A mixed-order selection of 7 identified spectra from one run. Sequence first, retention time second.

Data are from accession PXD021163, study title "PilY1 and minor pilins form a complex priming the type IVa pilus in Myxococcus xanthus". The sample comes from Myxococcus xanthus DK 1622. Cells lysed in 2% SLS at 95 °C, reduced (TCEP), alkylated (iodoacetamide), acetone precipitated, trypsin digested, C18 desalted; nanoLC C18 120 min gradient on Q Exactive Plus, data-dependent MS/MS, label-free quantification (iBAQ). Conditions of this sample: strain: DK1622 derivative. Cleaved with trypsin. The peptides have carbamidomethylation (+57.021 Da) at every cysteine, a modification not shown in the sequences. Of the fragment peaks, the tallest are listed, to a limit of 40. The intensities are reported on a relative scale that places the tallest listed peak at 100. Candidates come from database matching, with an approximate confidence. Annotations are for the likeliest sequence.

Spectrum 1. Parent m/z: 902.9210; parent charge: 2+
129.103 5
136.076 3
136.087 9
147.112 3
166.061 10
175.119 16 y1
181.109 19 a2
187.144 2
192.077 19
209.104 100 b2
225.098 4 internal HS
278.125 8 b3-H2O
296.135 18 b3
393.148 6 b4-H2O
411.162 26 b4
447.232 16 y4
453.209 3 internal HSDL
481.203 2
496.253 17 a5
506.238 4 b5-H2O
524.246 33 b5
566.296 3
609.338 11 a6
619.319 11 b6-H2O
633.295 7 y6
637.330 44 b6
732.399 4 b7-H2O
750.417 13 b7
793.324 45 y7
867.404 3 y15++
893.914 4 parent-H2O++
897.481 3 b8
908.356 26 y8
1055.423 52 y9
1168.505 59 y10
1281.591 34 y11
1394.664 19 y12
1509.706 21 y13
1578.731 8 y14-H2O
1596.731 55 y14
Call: AHSDLLLFDCGEGSQR, 99%
Recorded at 55.7 min

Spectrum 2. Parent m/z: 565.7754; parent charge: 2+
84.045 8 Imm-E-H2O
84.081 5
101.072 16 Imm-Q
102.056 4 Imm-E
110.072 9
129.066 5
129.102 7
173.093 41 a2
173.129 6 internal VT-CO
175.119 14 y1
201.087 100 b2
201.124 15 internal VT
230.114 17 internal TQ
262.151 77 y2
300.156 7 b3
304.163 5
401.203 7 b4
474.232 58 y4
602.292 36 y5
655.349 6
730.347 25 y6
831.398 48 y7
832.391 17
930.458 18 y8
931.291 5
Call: AEVTQQPDSR, 99%
Recorded at 7.6 min

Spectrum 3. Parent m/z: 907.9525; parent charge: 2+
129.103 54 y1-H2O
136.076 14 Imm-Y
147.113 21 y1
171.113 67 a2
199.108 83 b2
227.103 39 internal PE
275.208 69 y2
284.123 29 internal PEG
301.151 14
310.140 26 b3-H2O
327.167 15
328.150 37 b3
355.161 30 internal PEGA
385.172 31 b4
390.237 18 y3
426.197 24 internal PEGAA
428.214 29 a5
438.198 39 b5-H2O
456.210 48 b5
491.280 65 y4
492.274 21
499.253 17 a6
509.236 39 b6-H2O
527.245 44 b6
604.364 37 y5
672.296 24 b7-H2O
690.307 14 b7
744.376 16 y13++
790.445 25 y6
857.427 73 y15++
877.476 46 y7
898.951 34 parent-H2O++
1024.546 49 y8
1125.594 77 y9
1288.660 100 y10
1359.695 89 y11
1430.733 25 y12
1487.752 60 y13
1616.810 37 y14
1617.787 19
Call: TPEGAAYTFSWLTDKK, 99%
Recorded at 71.2 min

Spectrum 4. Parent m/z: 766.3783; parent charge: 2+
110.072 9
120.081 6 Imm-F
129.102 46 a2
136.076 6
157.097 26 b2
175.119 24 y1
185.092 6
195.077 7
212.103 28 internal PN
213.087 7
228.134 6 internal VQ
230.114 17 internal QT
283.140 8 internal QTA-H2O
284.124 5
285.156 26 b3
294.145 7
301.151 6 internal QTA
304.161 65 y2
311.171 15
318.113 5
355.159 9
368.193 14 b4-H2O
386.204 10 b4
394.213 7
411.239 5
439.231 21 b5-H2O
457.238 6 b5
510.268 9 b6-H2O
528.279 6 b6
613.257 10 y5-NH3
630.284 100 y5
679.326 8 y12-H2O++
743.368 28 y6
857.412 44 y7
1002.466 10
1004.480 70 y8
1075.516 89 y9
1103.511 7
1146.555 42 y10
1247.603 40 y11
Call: GVQTAAFNLPNDER, 99%
Recorded at 48.8 min

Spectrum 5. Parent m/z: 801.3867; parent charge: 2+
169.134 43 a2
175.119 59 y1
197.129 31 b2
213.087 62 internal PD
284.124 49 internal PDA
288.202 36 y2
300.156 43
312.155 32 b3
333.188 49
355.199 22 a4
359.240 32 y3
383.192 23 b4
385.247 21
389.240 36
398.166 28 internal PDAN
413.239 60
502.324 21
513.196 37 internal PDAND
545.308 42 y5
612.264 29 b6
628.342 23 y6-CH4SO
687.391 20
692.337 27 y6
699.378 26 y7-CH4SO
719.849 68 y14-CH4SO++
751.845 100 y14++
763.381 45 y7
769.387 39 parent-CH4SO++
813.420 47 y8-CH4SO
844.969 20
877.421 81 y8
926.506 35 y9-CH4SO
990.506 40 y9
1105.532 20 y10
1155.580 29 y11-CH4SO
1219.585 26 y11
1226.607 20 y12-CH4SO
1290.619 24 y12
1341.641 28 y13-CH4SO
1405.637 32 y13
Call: VPDANDLNAM(+15.99)GEALR, 99%
Recorded at 40.9 min

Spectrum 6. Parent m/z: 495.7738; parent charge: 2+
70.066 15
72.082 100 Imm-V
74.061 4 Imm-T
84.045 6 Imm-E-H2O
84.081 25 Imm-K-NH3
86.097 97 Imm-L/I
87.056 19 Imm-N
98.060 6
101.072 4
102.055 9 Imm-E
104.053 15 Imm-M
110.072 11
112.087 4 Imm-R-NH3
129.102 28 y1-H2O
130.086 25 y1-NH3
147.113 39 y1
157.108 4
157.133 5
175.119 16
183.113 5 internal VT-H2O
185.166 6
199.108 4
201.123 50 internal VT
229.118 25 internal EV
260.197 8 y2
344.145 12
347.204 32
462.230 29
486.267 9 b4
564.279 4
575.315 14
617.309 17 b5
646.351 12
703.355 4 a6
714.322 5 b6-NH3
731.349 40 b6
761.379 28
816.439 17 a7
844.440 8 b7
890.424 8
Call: REVTMNIK, 99%
Recorded at 17.6 min

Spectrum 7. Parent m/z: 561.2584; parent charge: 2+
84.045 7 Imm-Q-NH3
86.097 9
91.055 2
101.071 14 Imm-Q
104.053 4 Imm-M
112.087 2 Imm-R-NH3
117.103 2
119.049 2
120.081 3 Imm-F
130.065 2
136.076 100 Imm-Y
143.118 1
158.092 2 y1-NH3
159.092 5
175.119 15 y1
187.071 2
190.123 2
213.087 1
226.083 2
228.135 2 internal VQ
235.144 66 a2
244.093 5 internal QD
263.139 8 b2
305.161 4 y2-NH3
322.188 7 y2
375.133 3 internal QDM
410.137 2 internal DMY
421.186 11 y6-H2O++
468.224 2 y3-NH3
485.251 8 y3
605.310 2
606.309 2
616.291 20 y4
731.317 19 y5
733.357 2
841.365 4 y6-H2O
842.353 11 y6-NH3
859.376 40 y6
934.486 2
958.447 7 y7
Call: YVQDMYFR, 99%
Recorded at 45.2 min